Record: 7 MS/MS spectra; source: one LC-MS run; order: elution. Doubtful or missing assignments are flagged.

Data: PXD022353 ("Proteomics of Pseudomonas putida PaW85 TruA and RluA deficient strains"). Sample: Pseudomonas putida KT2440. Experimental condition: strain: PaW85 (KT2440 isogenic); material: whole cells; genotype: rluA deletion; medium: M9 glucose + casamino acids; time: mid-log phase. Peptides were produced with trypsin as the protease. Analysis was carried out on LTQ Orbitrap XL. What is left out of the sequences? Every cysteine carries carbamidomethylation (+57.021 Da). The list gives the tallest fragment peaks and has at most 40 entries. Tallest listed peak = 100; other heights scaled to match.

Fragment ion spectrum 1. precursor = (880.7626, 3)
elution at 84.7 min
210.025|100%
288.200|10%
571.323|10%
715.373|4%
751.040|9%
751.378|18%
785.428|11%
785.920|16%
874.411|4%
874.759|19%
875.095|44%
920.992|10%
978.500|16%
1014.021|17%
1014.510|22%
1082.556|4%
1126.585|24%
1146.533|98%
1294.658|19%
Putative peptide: ASTESHADVGDKANDALRVNGNELR at M+1 (fairly confident)
Calculated mass: 2638.2695 Da | Explained intensity: 32% | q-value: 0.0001 | Observed mass: 2639.266 Da (M+1 peak) | Order taken from the database: A1-S5, V9-D11, K12-D15, A16-E23, L24-R25
Peak annotations: 288.200 is y2, 571.323 is y10^2+, 785.428 is y14^2+, 874.411 is precursor-H2O^3+, 874.759 is precursor-NH3^3+, 875.095 is precursor-NH3^3+ isotope, 920.992 is y17^2+, 978.500 is y18^2+, 1014.021 is y19^2+, 1082.556 is y20^2+

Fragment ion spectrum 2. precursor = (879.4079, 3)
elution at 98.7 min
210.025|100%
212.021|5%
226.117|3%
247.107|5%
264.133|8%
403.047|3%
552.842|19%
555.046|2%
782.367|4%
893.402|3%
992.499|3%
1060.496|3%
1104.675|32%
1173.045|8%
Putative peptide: QYPQTTTVVEGHTDSVGPDAYN(deam)QK (doubtful); else QYPQTTTVVEGHTDSVGPDAYNQ(deam)K (doubtful)
Observed mass: 2635.202 Da
Peak annotations (first sequence): 264.133 is a2, 782.367 is y22^3+, 893.402 is y8, 1060.496 is y20^2+, 1173.045 is y22^2+

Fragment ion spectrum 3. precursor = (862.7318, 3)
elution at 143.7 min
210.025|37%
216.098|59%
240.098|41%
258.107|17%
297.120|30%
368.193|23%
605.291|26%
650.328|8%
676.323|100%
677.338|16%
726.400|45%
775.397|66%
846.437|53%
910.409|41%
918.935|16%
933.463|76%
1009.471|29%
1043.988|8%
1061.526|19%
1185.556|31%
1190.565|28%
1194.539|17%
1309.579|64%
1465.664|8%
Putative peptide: ISDM(ox)SQQMATASQQQSAVAEDVSR at M+2 (tentative); else ISDMSQQM(ox)ATASQQQSAVAEDVSR at M+2 (doubtful); else ISDM(ox)SQQMATASQQ(deam)QSAVAEDVSR at M+1 (doubtful)
Observed mass: 2585.174 Da (M+2 peak)
Peak annotations (first sequence): 216.098 is internal SQ, 605.291 is y5, 650.328 is y12-H2O^2+, 676.323 is y6, 775.397 is y7, 846.437 is y8, 933.463 is y9, 1009.471 is y19-NH3^2+, 1061.526 is y10

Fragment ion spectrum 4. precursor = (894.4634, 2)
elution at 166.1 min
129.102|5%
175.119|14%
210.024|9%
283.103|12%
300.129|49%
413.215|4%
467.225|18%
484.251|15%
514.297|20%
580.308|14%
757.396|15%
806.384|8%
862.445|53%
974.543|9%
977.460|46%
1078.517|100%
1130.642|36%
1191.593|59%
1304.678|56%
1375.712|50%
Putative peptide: NGQLALLTN(deam)GYQPLER (confident)
Calculated mass: 1786.9214 Da | Explained intensity: 86% | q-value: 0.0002 | Observed mass: 1786.912 Da | Order taken from the database: N1-Q3, G10-Q12, P13-E15
Peak annotations: 175.119 is y1, 283.103 is b3-NH3, 300.129 is b3, 413.215 is b4, 467.225 is b5-NH3, 484.251 is b5, 514.297 is y4, 580.308 is b6-NH3, 862.445 is y7, 977.460 is y8, 1078.517 is y9, 1191.593 is y10, 1304.678 is y11, 1375.712 is y12

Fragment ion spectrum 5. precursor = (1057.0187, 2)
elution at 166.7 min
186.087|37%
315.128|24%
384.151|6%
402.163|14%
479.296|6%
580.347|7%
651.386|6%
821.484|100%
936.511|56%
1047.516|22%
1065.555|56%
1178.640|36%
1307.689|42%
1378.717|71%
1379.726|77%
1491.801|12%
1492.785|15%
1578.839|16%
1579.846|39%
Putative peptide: MNSTLIQTDRFALSETER at M+1 (doubtful); else MNSTLIQ(deam)TDRFALSETER (doubtful); else MN(deam)STLIQTDRFALSETER (doubtful)
Observed mass: 2112.023 Da (M+1 peak)
Peak annotations (first sequence): 1047.516 is precursor-H2O^2+

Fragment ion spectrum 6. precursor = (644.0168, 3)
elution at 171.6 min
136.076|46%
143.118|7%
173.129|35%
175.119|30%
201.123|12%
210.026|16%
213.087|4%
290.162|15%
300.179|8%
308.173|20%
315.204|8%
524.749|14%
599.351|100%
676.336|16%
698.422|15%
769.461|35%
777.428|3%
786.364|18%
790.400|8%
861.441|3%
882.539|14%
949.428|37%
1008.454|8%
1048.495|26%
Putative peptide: DAEKAQ(deam)AAYVLAVPVIDR (leaning)
Observed mass: 1929.029 Da
Peak annotations: 136.076 is Y immonium, 175.119 is y1, 300.179 is y5^2+, 524.749 is b10^2+, 599.351 is y5, 698.422 is y6, 769.461 is y7, 786.364 is b8, 882.539 is y8, 949.428 is b9, 1048.495 is b10

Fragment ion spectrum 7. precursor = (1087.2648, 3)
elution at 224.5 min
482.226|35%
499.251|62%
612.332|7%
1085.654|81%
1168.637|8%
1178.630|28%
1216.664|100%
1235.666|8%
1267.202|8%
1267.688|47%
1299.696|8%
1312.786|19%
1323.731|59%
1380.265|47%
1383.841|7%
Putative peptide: GLDNVILTPHIGGSTAEAQANIGLEVAEKLVK at M+2 (tentative)
Observed mass: 3258.773 Da (M+2 peak)
Peak annotations: 482.226 is b5-NH3, 499.251 is b5, 612.332 is b6, 1085.654 is y10, 1216.664 is y24^2+, 1267.202 is y25^2+, 1312.786 is y12, 1323.731 is y26^2+, 1380.265 is y27^2+, 1383.841 is y13